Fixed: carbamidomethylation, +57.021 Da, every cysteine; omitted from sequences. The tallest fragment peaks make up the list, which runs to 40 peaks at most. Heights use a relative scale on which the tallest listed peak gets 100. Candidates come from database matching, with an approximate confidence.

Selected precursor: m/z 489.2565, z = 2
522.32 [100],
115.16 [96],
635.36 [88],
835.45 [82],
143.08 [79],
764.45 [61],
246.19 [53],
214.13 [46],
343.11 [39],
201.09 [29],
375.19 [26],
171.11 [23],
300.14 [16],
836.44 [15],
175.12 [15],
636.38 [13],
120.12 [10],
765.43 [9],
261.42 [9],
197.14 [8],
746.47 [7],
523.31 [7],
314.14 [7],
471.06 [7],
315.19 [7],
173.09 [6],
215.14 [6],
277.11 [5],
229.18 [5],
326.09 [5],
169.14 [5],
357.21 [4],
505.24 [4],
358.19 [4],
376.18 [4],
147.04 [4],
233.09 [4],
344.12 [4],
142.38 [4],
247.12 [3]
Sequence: (carb)-VAELFEAR
Confidence: very likely
Competing matches: none in contention
Mods: carbamylation on the N-terminus; Elemental formula: C43H68N12O14; Calculated mass: 976.4978 Da; Precursor mass error: +0.7 ppm; Explained intensity: 84%; Bond coverage: 7 of 7; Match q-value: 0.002; Precursor neutral mass: 976.498 Da; Order not shown by the fragments: none
Peak labels:
115.16	a1
120.12	imm F
143.08	b1
175.12	y1
197.14	b2-NH3
214.13	b2
229.18	y2-NH3
246.19	y2
343.11	b3
357.21	y3-H2O
375.19	y3
376.18	y3 13C
505.24	y4-NH3
522.32	y4
523.31	y4 13C
635.36	y5
636.38	y5 13C
746.47	y6-H2O
764.45	y6
765.43	y6 13C
835.45	y7
836.44	y7 13C

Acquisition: Species listed for the study: Rhizobium sp. Leaf68 and Sphingomonas sp. Leaf257. The peptides result from digestion with trypsin. Fragmentation by HCD; spectra measured on Orbitrap Fusion. Fragment tolerance: 0.5 m/z.